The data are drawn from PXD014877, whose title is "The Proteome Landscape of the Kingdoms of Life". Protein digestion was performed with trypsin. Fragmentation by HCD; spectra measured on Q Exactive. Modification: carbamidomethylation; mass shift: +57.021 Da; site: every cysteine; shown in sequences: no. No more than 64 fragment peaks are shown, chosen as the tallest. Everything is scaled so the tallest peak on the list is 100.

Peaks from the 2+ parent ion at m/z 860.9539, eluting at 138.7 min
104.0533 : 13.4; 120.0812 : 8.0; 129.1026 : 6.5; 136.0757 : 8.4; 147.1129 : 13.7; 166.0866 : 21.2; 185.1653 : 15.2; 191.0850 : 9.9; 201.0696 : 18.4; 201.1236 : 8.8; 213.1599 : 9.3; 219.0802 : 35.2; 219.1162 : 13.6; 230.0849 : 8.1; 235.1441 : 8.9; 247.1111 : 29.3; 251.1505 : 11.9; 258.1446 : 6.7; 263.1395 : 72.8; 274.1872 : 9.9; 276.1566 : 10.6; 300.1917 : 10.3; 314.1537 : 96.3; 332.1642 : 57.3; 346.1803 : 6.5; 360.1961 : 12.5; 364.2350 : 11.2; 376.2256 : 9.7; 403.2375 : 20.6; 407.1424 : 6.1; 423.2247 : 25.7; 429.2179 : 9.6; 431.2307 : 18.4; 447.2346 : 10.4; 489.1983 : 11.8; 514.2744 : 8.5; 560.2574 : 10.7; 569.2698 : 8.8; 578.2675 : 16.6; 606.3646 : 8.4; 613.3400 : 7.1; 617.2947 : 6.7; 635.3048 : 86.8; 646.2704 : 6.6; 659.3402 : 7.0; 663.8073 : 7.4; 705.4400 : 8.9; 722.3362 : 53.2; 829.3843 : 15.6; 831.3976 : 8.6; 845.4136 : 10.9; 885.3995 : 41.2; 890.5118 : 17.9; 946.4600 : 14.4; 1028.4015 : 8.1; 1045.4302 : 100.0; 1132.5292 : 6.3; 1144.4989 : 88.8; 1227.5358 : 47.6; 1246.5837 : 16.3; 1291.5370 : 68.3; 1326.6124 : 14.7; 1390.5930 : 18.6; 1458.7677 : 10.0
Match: LHIIEVGQPATGNQPF - highly likely
Modified residues: none
Theoretical neutral mass: 1719.8944 Da
Mass error: -0.7 ppm
Intensity explained: 12%
Cleavages seen: 6 of 15
Neutral mass: 1719.893 Da
Cleavage: one end was not made by the enzyme
Annotation:
| m/z | ion |
|---|---|
| 263.1395 | y2 |
| 166.0866 | y1 |
| 890.5118 | b8 |
| 251.1505 | b2 |
| 364.2350 | b3 |
| 1458.7677 | b14 |
| 831.3976 | y8 |
| 606.3646 | b5 |
| 120.0812 | F immonium |